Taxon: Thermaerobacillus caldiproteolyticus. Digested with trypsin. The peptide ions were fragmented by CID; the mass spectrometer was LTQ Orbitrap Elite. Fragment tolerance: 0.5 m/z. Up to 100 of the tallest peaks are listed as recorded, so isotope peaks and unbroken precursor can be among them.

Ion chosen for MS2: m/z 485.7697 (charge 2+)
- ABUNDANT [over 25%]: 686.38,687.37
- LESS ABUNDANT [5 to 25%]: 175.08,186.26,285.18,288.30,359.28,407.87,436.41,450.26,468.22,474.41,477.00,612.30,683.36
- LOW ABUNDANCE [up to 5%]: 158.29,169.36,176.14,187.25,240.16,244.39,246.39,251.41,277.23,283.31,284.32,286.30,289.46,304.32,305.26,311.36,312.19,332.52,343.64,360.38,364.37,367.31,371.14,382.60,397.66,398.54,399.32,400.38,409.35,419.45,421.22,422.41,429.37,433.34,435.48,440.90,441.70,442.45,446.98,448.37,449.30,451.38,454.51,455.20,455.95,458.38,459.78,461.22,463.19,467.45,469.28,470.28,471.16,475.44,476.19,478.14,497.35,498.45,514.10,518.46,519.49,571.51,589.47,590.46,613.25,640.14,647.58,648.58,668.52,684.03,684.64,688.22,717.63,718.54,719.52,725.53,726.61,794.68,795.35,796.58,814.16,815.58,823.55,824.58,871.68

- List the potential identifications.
  VGKPDDIAR
Est. probability: 0.98

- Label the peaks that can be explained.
  175.08 = y1, 285.18 = b3, 359.28 = y3, 360.38 = y3 M+1, 407.87 = y7++, 436.41 = y8++, 474.41 = y4, 475.44 = y4 M+1, 477.00 = precursor-H2O++, 497.35 = b5, 498.45 = b5 M+1, 589.47 = y5, 590.46 = y5 M+1, 612.30 = b6, 613.25 = b6 M+1, 686.38 = y6, 687.37 = y6 M+1

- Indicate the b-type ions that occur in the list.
  b3, b5 and b6.

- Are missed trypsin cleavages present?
  None were missed.

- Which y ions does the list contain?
  y1, y3, y4, y5, y6, y7 and y8.

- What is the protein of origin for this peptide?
  3-ketoacyl-ACP reductase (HNR31_000995, A0A7W0BY41), residues 209 to 217.